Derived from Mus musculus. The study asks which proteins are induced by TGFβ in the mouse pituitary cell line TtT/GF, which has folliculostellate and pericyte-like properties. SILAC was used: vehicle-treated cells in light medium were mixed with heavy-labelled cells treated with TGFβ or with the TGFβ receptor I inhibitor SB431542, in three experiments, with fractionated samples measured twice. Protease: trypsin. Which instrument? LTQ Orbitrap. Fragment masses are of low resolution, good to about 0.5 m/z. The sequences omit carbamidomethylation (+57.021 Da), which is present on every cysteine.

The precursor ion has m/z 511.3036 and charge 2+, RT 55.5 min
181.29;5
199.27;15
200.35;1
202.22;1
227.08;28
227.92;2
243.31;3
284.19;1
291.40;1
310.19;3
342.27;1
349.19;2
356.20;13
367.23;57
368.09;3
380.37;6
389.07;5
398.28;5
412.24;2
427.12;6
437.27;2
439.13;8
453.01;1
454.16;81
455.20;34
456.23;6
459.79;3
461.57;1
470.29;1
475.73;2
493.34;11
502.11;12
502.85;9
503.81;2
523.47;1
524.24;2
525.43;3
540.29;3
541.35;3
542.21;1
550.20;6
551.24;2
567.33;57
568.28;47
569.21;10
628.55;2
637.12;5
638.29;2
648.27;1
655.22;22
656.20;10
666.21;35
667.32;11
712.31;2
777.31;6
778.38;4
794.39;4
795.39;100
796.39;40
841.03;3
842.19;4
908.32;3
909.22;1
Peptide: LLEVLSGER(+6.02)
Confidence in the match: 0.50
Alternatives: LLEVISGER(+6.02) (prob. 0.50)
Assigned peaks (best match): y(2)+ 310.19, y(3)+ 367.23, y(4)+ 454.16, y(5)+ 567.33, y(6)+ 666.21, y(7)+ 795.39, y(7)++ 398.28, b(2)+ 227.08, b(3)+ 356.20, b(6)+ 655.22, b(7)+ 712.31, y(3)-H2O+ 349.19, y(7)-H2O+ 777.31, a(5)+ 540.29, prec-H2O++ 502.11, y(3)+ iso1 368.09, b(6)+ iso1 656.20, y(6)+ iso1 667.32, y(7)+ iso1 796.39